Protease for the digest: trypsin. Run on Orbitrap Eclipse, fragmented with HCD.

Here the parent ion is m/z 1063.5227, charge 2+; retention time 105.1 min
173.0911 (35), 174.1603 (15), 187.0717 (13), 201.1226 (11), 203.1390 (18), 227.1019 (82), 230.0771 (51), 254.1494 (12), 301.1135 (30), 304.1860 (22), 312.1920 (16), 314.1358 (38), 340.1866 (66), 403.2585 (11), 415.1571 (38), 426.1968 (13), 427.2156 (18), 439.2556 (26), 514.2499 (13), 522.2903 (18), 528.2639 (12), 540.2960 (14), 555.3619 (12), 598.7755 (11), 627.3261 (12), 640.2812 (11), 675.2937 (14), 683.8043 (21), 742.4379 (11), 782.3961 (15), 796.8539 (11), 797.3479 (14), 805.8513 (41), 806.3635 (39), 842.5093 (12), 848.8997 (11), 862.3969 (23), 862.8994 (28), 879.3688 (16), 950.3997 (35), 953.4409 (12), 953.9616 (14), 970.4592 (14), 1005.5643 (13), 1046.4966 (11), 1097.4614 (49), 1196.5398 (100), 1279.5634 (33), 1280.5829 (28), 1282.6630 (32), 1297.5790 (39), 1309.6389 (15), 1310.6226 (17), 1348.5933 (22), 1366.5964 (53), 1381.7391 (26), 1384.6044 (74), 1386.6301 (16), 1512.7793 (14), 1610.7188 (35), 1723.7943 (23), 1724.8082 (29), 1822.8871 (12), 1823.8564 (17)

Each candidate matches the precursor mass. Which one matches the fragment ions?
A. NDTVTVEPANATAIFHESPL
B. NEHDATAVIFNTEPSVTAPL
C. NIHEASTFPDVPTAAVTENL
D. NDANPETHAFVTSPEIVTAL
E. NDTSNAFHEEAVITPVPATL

Answer: D (NDANPETHAFVTSPEIVTAL). Per candidate, the matched b and y ions number 1 for A, 0 for B, 0 for C, 19 for D and 3 for E.

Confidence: 0.99
Fragment annotation: 173.0911 is int TA, 187.0717 is int DA, 201.1226 is int VT, 203.1390 is y2, 227.1019 is int PE, 230.0771 is b2, 301.1135 is b3, 304.1860 is y3, 314.1358 is int SPE, 340.1866 is int PEI, 403.2585 is y4, 415.1571 is b4, 427.2156 is int SPEI, 439.2556 is int PEIV, 598.7755 is b11 2+, 640.2812 is b12-H2O 2+, 683.8043 is b13-H2O 2+, 742.4379 is y7, 796.8539 is b15-H2O 2+, 797.3479 is b15-NH3 2+, 805.8513 is b15 2+, 862.3969 is b16 2+, 862.8994 is b16 2+ 13C, 879.3688 is b8, 950.3997 is b9, 953.4409 is b18-H2O 2+, 953.9616 is b18-NH3 2+, 1097.4614 is b10, 1196.5398 is b11, 1279.5634 is b12-H2O, 1297.5790 is b12, 1366.5964 is b13-H2O, 1384.6044 is b13, 1610.7188 is b15, 1723.7943 is b16, 1724.8082 is b16 13C, 1822.8871 is b17